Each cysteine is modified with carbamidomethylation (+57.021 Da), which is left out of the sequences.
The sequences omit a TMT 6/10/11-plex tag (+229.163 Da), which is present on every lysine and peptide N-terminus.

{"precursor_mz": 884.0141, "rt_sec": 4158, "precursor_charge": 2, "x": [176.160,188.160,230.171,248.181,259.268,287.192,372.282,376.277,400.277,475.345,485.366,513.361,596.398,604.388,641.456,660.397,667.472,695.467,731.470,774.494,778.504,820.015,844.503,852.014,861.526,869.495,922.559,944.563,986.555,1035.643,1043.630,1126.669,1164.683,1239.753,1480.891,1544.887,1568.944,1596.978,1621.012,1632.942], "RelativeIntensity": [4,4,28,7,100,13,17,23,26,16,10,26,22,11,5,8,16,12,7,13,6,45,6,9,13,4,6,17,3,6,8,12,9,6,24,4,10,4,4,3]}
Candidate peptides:
- GLLM[Oxidation]VM[Oxidation]SGIEVK	secure, 99%
Formula: C72[13C]8H141N15[15N]2O22S2; Monoisotopic mass: 1766.0088 Da; Precursor error: +2.8 ppm; Matched intensity: 49%; From protein: Probable inactive metalloprotease YmfF (ymfF, O31764); Precursor neutral mass: 1766.014 Da
Assigned peaks: 230.171 cleaved tag; 287.192 b1; 372.282 a2; 376.277 y1; 400.277 b2; 475.345 y2; 485.366 a3; 513.361 b3; 596.398 b4-CH4SO; 604.388 y3; 660.397 b4; 695.467 b5-CH4SO; 774.494 y5; 844.503 y6-NH3; 852.014 prec-CH4SO++; 861.526 y6; 944.563 y7-CH4SO; 986.555 b8-CH4SO; 1043.630 y8-CH4SO

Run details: Sample origin: Bacillus subtilis PY79. Sample conditions: strain: PY79; material: mature spores; extract: high pH reversed-phase peptide fraction; fraction: 6. Digestion protease: trypsin. The instrument was Orbitrap Fusion.